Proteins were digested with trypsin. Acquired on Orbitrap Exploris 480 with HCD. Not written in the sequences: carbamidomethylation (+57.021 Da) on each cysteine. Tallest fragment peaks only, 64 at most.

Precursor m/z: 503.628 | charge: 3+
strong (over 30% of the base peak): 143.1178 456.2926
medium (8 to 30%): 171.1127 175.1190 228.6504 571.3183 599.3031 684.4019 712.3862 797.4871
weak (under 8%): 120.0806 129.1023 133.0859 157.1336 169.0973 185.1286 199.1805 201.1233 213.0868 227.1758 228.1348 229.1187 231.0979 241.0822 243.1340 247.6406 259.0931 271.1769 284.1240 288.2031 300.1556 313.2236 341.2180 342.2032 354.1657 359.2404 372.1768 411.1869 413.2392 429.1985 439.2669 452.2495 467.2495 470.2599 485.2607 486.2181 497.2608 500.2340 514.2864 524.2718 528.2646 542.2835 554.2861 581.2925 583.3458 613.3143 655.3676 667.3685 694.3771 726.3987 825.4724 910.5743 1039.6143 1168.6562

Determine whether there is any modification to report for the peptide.
No.

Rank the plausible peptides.
#1 AVGIEEILLDPALR (0.99)

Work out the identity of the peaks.
y1 (175.1190) | y2 (288.2031) | y3 (359.2404) | y4 (456.2926) | y4^2 (228.6504) | y5 (571.3183) | y6 (684.4019) | y7 (797.4871) | y8 (910.5743) | y9 (1039.6143) | y10 (1168.6562) | b2 (171.1127) | b3 (228.1348) | b4 (341.2180) | b5 (470.2599) | b6 (599.3031) | b7 (712.3862) | b8 (825.4724) | y2-NH3 (271.1769) | y4-NH3 (439.2669) | b5-H2O (452.2495) | b6-H2O (581.2925) | b7-H2O (694.3771) | a2 (143.1178) | a4 (313.2236) | internal-AL-CO (157.1336) | internal-PA (169.0973) | internal-AL (185.1286) | internal-IL-CO (199.1805) | internal-LD-CO (201.1233) | internal-DP (213.0868) | internal-IL (227.1758) | internal-LD (229.1187) | internal-EE-CO (231.0979) | internal-EE-H2O (241.0822) | internal-IE (243.1340) | internal-EE (259.0931) | internal-DPA (284.1240) | internal-GIE (300.1556) | internal-LLD (342.2032) | internal-IEE-H2O (354.1657) | internal-IEE (372.1768) | internal-GIEE (429.1985) | internal-IEEI (485.2607)

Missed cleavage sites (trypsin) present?
Missed cleavages: none.

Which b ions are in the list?
b2, b3, b4, b5, b6, b7 and b8.

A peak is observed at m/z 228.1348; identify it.
It is b3 at m/z 228.1348: the first 3 residues (AVG), charge 1+.

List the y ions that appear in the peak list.
y1, y2, y3, y4, y5, y6, y7, y8, y9 and y10.